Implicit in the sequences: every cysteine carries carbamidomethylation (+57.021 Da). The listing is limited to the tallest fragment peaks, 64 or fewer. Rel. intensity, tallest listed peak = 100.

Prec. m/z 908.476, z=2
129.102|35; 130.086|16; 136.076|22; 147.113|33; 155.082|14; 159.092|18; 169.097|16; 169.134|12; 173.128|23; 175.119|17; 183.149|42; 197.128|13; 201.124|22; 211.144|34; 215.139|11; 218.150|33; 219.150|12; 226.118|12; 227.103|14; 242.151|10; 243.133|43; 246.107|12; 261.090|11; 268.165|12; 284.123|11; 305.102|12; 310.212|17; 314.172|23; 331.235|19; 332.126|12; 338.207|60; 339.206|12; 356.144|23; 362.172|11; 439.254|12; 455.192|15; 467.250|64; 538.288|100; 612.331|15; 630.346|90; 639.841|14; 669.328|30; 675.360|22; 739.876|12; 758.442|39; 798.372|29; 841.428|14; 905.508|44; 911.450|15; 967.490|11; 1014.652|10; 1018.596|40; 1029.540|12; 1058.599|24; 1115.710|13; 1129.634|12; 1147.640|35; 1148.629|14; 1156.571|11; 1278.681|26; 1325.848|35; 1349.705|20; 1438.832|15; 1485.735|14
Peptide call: [Gln->pyro-Glu]-QLLEAMELFKPSDIAK (0.90)
Mods: cyclisation to pyroglutamate on the N-terminus; Molecular formula: C83H134N18O25S; Matched intensity: 66%; Bond coverage: 11 of 15; Taxon: Psylliodes chrysocephalus; Observed mass: 1814.937 Da; Stretches of unproven order: Q1-L3, P11-D13
Matched peaks: y1-18 (129.10), y1-17 (130.09), y1 (147.11), a2 (197.13), y2-17 (201.12), int. LE-28 (215.14), y2 (218.15), int. LE (243.13), int. ME (261.09), a3 (310.21), int. LEA (314.17), y3 (331.24), int. EAM (332.13), b3 (338.21), a4 (439.25), b4 (467.25), b5 (538.29), y6-18 (612.33), y6 (630.35), y11(2+) (639.84), b6 (669.33), y12(2+) (675.36), y13(2+) (739.88), y7 (758.44), b7 (798.37), y8 (905.51), b8 (911.45), y9 (1018.60), y10-18 (1129.63), y10 (1147.64), y11 (1278.68), y12 (1349.71), b13 (1485.74)

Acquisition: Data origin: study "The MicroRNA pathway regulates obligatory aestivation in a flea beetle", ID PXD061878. Sample organism: Psylliodes chrysocephalus. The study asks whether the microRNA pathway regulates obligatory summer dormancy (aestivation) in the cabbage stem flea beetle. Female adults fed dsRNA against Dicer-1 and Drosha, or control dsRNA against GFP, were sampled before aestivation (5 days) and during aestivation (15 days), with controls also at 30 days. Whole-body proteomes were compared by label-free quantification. The sample: material: whole body, adult females (pool of 4). Protease used: trypsin. Acquisition: HCD on Q Exactive.